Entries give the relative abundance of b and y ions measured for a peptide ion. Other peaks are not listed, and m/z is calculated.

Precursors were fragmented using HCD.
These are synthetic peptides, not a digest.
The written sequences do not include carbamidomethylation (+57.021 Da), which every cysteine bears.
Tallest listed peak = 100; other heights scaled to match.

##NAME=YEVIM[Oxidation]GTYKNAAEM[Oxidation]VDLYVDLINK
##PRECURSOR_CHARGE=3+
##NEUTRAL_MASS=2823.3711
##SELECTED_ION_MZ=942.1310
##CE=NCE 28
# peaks
147.113   6% y1
261.156   33% y2
293.113   100% b2
374.240   15% y3
392.182   66% b3
487.324   19% y4
505.266   12% b4
602.351   23% y5
643.808   5% b11++
652.301   9% b5
669.852   4% y11++
679.326   4% b12++
701.419   25% y6
743.848   7% b13++
810.370   6% b7
817.365   11% b14++
864.483   38% y7
866.900   2% b15++
924.413   12% b16++
926.480   5% y16++
973.434   4% b8
977.567   23% y8
980.955   3% b17++
1008.011   5% y17++
1058.535   5% y18++
1087.046   20% y19++
1092.594   52% y9
1160.564   23% y20++
1191.662   23% y10
1215.571   4% b10
1217.106   15% y21++
1266.640   9% y22++
1286.609   8% b11
1331.161   1% y23++
1338.697   9% y11
1357.646   8% b12
1467.740   6% y12
1486.688   5% b13
1538.777   5% y13
1723.857   3% y15

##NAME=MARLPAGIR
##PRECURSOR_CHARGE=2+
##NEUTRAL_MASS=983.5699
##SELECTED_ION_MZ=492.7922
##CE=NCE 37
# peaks
175.119   75% y1
203.085   19% b2
257.161   6% y5++
285.165   2% b5++
288.203   2% y2
320.684   1% b6++
345.224   5% y3
349.194   3% b7++
359.186   31% b3
391.753   8% y7++
416.262   8% y4
472.270   14% b4
513.314   100% y5
569.323   1% b5
626.398   39% y6
640.360   9% b6
697.381   66% b7
810.465   14% b8

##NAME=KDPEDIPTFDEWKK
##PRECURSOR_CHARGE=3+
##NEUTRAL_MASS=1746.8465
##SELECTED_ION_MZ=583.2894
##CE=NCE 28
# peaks
147.113   8% y1
231.147   1% y3++
244.129   19% b2
275.208   5% y2
293.129   3% b5++
295.668   2% y4++
341.182   1% b3
349.671   1% b6++
353.182   2% y5++
398.198   3% b7++
426.716   10% y6++
448.722   1% b8++
461.287   8% y3
470.225   4% b4
477.240   1% y7++
525.766   100% y8++
582.308   6% y9++
585.251   74% b5
590.330   8% y4
639.822   1% y10++
698.336   73% b6
704.343   1% y11++
705.357   18% y5
752.870   30% y12++
801.378   3% b13++
810.383   9% y13++
852.425   27% y6
896.436   5% b8
953.473   24% y7
1050.526   44% y8
1163.609   1% y9
1278.636   2% y10
1287.574   1% b11

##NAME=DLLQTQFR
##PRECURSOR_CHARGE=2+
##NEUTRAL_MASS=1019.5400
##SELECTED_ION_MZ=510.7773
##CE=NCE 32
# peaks
175.119   8% y1
229.118   65% b2
322.187   10% y2
340.180   2% y5++
342.202   8% b3
396.722   4% y6++
450.246   12% y3
470.261   1% b4
551.294   76% y4
571.309   1% b5
679.352   100% y5
792.436   67% y6

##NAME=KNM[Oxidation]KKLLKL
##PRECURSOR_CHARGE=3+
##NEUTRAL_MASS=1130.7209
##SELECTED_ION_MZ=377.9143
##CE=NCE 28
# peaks
132.102   100% y1
260.197   82% y2
307.734   15% y5++
323.689   8% b5++
371.781   8% y6++
373.281   30% y3
380.231   7% b6++
390.181   15% b3
436.773   51% b7++
445.299   14% y7++
486.365   39% y4
500.820   37% b8++
502.320   77% y8++
518.276   25% b4
614.460   20% y5
742.555   9% y6
759.455   8% b6
872.539   24% b7

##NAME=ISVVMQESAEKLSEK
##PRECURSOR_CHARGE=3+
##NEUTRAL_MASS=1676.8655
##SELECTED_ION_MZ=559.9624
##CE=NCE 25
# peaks
147.113   2% y1
201.123   22% b2
276.155   1% y2
300.192   5% b3
363.187   3% y3
399.260   2% b4
402.727   1% y7++
446.243   2% y8++
476.271   1% y4
510.764   1% y9++
530.301   1% b5
574.793   8% y10++
604.366   2% y5
640.314   50% y11++
689.848   63% y12++
733.409   2% y6
739.382   77% y13++
782.898   100% y14++
787.402   1% b7
804.446   2% y7
891.478   4% y8
1020.521   5% y9
1148.579   3% y10
1202.609   1% b11
1279.620   3% y11
1378.688   1% y12

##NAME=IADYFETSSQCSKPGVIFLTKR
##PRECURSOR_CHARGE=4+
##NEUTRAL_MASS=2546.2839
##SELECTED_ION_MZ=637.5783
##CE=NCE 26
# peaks
175.119   34% y1
185.128   72% b2
300.155   74% b3
303.214   6% y2
332.711   5% y5++
389.253   11% y6++
404.262   13% y3
463.219   5% b4
511.957   4% y13+++
515.824   25% y9++
517.346   17% y4
540.968   13% y14+++
569.979   10% y15+++
579.872   6% y10++
603.661   23% y16+++
610.287   8% b5
623.388   9% y11++
646.675   15% y17+++
664.414   31% y5
695.698   34% y18+++
703.403   50% y12++
750.053   9% y19+++
767.432   17% y13++
777.498   11% y6
788.395   13% y20+++
810.948   40% y14++
854.464   58% y15++
904.988   100% y16++
969.509   71% y17++
1030.641   34% y9
1043.043   40% y18++

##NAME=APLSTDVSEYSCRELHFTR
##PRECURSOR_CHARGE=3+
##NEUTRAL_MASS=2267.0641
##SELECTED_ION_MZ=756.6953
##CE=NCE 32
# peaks
169.097   25% b2
175.119   21% y1
282.181   5% b3
684.828   16% y10++
749.349   9% y11++
792.865   13% y12++
842.399   33% y13++
899.912   18% y14++
950.436   30% y15++
993.952   100% y16++
1050.494   57% y17++
1099.021   9% y18++

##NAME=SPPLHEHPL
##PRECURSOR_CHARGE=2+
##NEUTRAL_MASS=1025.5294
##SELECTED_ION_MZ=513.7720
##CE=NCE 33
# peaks
185.092   48% b2
229.155   63% y2
421.730   15% y7++
470.256   35% y8++
632.315   18% y5
745.399   23% y6
842.452   100% y7